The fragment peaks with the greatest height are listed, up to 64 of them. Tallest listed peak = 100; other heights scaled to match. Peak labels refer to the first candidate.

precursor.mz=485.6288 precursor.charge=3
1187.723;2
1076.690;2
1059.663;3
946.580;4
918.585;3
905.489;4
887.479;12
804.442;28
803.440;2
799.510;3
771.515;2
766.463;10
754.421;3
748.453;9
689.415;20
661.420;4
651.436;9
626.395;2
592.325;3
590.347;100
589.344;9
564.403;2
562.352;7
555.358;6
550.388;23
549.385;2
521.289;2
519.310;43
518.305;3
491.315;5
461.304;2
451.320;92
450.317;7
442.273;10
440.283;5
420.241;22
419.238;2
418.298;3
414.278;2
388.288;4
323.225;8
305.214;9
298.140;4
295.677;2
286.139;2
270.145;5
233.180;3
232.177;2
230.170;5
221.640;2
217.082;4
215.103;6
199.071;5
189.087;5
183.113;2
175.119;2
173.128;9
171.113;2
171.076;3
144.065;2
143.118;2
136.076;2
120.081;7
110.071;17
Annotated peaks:
y(1): 451.320
y(2): 550.388
y(3): 651.436
y(4): 766.463
b(1): 420.241
b(2): 519.310
b(3): 590.347
b(4): 689.415
b(5): 804.442
b(6): 905.489
y(4)-H2O: 748.453
b(6)-H2O: 887.479
a(2): 491.315
a(3): 562.352
a(4): 661.420
internal VA-CO: 143.118
internal VA: 171.113
internal DT-CO: 189.087
internal DT-H2O: 199.071
internal VD: 215.103
internal DT: 217.082
internal AVD: 286.139
intact tag: 305.214
Ranking: {"[+304.2071]-DVAVDTVK[+304.2071]": "99%"}
PTMs: a TMTpro tag on the N-terminus and a TMTpro tag on K8 | Elemental formula: C52[13C]14H113N11[15N]4O20 | Calculated mass: 1453.8637 Da | Precursor mass error: +0.6 ppm | Share of listed intensity explained: 73% | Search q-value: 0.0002 | Source protein: Synaptojanin-1 (Synj1, Q62910) | Position in protein: 652-659 | Measured neutral mass: 1453.865 Da | Residues the ladder does not order: none

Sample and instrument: Sample origin: Rattus norvegicus. Sample conditions: material: hippocampus; time: aged (70 weeks old at start); tmt mix: ethanol gavage and water gavage rats; fraction: 20. Digestion enzyme: trypsin. Data were collected on Q Exactive HF.